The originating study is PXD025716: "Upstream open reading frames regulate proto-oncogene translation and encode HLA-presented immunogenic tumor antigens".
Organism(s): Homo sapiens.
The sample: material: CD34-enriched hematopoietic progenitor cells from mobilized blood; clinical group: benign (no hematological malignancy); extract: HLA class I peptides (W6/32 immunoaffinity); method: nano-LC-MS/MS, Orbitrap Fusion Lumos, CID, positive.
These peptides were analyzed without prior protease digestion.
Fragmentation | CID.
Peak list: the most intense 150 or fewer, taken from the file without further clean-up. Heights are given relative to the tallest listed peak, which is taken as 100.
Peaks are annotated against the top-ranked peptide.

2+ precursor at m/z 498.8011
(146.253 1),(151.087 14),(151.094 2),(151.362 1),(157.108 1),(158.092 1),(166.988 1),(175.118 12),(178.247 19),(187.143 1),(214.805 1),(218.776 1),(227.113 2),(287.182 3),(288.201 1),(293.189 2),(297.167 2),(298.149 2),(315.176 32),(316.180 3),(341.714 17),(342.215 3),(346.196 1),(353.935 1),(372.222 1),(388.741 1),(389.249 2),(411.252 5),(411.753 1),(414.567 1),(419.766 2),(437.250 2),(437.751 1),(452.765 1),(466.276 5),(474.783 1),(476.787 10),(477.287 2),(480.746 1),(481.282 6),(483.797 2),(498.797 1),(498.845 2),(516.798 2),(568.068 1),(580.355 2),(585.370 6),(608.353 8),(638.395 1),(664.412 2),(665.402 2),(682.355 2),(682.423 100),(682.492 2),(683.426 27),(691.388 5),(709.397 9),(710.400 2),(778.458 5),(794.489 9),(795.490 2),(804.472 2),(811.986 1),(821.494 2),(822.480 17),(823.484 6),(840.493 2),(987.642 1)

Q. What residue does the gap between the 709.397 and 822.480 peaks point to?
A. The observed gap, 113.083, agrees with the residue mass of leucine or isoleucine (L/I), 113.084.

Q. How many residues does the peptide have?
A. It has 9 residues.

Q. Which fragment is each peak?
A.
175.118  y1
288.201  y2
389.249  y3
585.370  y5
293.189  y5(2+)
682.423  y6
341.714  y6(2+)
419.766  y7(2+)
315.176  b3
608.353  b6
709.397  b7
822.480  b8
157.108  y1-H2O
158.092  y1-NH3
372.222  y3-NH3
664.412  y6-H2O
665.402  y6-NH3
821.494  y7-NH3
411.252  y7-NH3(2+)
297.167  b3-H2O
298.149  b3-NH3
691.388  b7-H2O
346.196  b7-H2O(2+)
804.472  b8-H2O
287.182  a3
580.355  a6
794.489  a8
498.797  parent(2+)
316.180  b3 M+1
342.215  y6(2+) M+1
411.753  y7-NH3(2+) M+1
683.426  y6 M+1
710.400  b7 M+1
795.490  a8 M+1
823.484  b8 M+1

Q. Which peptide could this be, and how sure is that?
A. ASRPPVTLR, 0.99

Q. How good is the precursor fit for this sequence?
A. Theoretical m/z 498.8011; mass error 0.0 ppm.